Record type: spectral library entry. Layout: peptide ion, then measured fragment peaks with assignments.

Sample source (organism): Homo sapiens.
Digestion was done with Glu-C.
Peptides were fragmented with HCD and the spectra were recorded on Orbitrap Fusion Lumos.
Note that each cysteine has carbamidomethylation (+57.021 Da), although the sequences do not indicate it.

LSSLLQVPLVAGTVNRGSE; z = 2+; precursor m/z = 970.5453
- (110.07,7)
- (120.08,5)
- (129.10,11)
- (136.08,4)
- (148.06,4) (y1)
- (173.13,3) (a2)
- (178.25,3)
- (178.26,16)
- (201.12,4) (b2)
- (242.15,3) (internal-LQ)
- (245.11,9)
- (270.14,6) (b3-H2O)
- (288.16,3) (b3)
- (355.23,4) (internal-LLQ)
- (356.15,5)
- (383.23,6) (b4-H2O)
- (401.24,7) (b4)
- (610.36,3)
- (628.37,5)
- (642.38,5) (b6)
- (741.45,5) (b7)
- (819.40,5) (y8)
- (890.43,10) (y9)
- (989.51,5) (y10)
- (998.89,3)
- (999.22,3)
- (1047.58,3)
- (1047.91,6)
- (1068.09,3)
- (1068.59,7)
- (1084.26,6)
- (1084.60,4)
- (1093.26,3)
- (1093.59,10)
- (1093.93,8)
- (1094.27,4)
- (1199.64,100) (y12)
- (1298.71,18) (y13)
- (1426.77,12) (y14)
- (1539.85,4) (y15)
How sure: 99%

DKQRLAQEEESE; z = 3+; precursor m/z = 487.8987
- (102.06,38) (immonium E)
- (129.10,100)
- (130.05,38) (y1-H2O)
- (136.08,7)
- (148.06,91) (y1)
- (178.25,9)
- (199.07,15)
- (217.08,17) (y2-H2O)
- (226.12,12) (b2-H2O)
- (226.16,14)
- (235.09,34) (y2)
- (241.08,11) (internal-EE-H2O)
- (244.13,11) (b2)
- (259.09,8) (internal-EE)
- (272.16,8)
- (313.21,7)
- (420.74,9) (b7²⁺)
- (457.55,6)
- (457.80,6)
- (471.26,6)
- (476.75,6) (b8-NH3²⁺)
- (478.79,9)
- (483.31,14)
- (483.56,13)
- (485.26,17) (b8²⁺)
- (528.29,7) (b4)
- (535.78,7)
- (541.02,8)
- (541.27,7) (b9-NH3²⁺)
- (549.78,23) (b9²⁺)
- (555.36,6)
- (584.37,6)
- (601.32,8)
- (607.84,9)
- (614.30,13) (b10²⁺)
- (625.40,8)
- (712.41,11) (b6)
- (840.47,13) (b7)
- (969.51,12) (b8)
- (1098.56,7) (b9)
How sure: 99%

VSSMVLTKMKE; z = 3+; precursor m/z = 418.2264
- (101.07,20)
- (102.06,12) (immonium E)
- (104.05,52) (immonium M)
- (120.08,17)
- (129.10,95)
- (130.05,12) (y1-H2O)
- (136.08,12)
- (143.08,26)
- (147.08,16) (internal-SS-CO)
- (148.06,21) (y1)
- (159.11,30) (a2)
- (173.13,17)
- (175.07,15) (internal-SS)
- (183.11,41)
- (187.11,15) (b2)
- (191.09,34) (internal-SM-CO)
- (203.12,22)
- (219.08,34) (internal-SM)
- (230.15,29) (internal-TK)
- (238.08,13)
- (260.14,16) (internal-KM)
- (276.16,28) (y2)
- (288.10,42) (internal-SSM-H2O)
- (289.16,31)
- (306.11,21) (internal-SSM)
- (318.15,14) (internal-SMV)
- (339.17,21)
- (407.20,23) (y3)
- (424.75,12) (y7²⁺)
- (474.28,22) (internal-LTKM)
- (480.26,17) (b9-H2O²⁺)
- (526.81,20)
- (535.29,22) (y4)
- (570.36,15)
- (573.34,17)
- (577.31,100)
- (602.37,13)
- (636.34,47) (y5)
- (749.42,70) (y6)
- (848.49,47) (y7)
How sure: 99%